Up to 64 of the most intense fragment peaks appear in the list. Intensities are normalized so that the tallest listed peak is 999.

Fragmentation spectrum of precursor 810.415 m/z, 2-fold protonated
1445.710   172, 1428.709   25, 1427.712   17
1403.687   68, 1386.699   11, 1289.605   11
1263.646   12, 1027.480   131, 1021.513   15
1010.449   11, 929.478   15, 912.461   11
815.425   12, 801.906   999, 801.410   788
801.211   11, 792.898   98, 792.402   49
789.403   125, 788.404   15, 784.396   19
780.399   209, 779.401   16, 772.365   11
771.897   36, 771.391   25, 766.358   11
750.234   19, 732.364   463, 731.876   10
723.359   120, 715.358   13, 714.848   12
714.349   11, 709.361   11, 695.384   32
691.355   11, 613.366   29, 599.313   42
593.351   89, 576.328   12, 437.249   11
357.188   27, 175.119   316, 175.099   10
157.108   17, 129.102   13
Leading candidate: RAELEANQDYVRR, 0.99
Mods: none | Elemental formula: C67H110N24O23 | Theoretical neutral mass: 1618.8176 Da | Explained intensity: 79% | From protein: Tryptophan--tRNA ligase (trpS, B2ULC6) | Location: 282-294 | Taxon: Akkermansia muciniphila | Order taken from the database: A2-E3, L4-E5, A6-N7, Q8-D9, Y10-V11
Peak labels: 157.108 y_1-H2O | 175.119 y_1 | 357.188 b_3 | 576.328 y_4-NH3 | 593.351 y_4 | 599.313 b_5 | 691.355 y_5-NH3 | 714.349 b_12-H2O++ | 714.848 b_12-NH3++ | 723.359 b_12++ | 732.364 y_12++ | 784.396 b_7 | 801.410 parent-H2O++ | 801.906 parent-NH3++ | 1010.449 b_9-NH3 | 1021.513 y_8 | 1027.480 b_9 | 1263.646 y_10 | 1289.605 b_11 | 1427.712 b_12-H2O | 1428.709 b_12-H2O M+1 | 1445.710 b_12

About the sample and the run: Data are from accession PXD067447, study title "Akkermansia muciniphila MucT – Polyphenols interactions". Origin (species): Akkermansia muciniphila ATCC BAA-835. Sample details: strain: MucT (ATCC BAA-835); material: cells; medium: basal medium; treatment: vehicle control; time: 21 h. Proteins were proteolysed with trypsin. MS instrument: Orbitrap Exploris 480 | fragmentation: HCD.